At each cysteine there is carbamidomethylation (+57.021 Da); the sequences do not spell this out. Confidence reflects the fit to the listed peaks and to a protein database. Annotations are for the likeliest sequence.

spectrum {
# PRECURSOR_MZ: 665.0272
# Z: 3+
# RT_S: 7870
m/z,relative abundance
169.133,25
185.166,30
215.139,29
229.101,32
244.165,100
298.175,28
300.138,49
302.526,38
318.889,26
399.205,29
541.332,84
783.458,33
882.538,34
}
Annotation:
244.165,y2
541.332,y5
783.458,y7
882.538,y8
229.101,internal PM
298.175,internal PVT
300.138,internal APM
399.205,internal PMAV
Best match: GDNAPMAVIELVLEPVTPK
ID confidence: 0.60
Alternative assignments: none
Measured neutral mass: 1992.060 Da

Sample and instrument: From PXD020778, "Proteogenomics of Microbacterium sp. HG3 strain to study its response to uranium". Sample species: Microbacterium sp. Conditions of this sample: strain: HG3. The protease used was trypsin. The instrument was Q Exactive HF.